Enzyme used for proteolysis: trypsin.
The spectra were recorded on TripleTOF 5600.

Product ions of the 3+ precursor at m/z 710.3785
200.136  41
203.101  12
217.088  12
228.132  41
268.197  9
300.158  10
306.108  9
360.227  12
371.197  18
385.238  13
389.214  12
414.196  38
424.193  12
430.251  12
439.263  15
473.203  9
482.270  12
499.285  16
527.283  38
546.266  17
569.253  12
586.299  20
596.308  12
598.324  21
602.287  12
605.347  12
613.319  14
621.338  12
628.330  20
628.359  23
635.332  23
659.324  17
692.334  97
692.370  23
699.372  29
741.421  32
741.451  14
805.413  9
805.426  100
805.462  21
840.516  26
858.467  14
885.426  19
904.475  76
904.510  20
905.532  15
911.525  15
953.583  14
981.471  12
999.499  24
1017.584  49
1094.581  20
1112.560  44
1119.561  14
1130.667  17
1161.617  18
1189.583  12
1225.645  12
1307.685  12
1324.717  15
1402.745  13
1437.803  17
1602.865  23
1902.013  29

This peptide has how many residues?
Residue count: 21.

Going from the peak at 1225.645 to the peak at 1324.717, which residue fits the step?
gap=99.072; residue=valine (V); residue mass=99.068

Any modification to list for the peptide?
Yes, list oxidation on M16.

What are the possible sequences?
NIDALATDGQLIVIGM(+15.99)QGGVK - very high

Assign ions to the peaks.
200.136 = a2; 228.132 = b2; 300.158 = int(IDA); 360.227 = y4; 371.197 = int(DALA); 414.196 = b4; 527.283 = b5; 598.324 = b6; 621.338 = y12-NH3++; 692.334 = y7; 699.372 = b7; 805.426 = y8; 858.467 = y17++; 904.475 = y9; 953.583 = y10-CH4SO; 981.471 = b10-H2O; 1017.584 = y10; 1112.560 = b11; 1130.667 = y11; 1225.645 = b12; 1307.685 = b13-NH3; 1324.717 = b13; 1437.803 = b14; 1602.865 = y16; 1902.013 = y19

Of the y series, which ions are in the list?
y4, y7, y8, y9, y10, y11, y16, y17 and y19.

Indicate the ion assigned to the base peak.
The identity of the m/z 805.426 peak is y8: the last 8 residues (IGMQGGVK), charge 1+.

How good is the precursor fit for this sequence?
The error is -2.9 ppm, given a calculated m/z of 710.3805.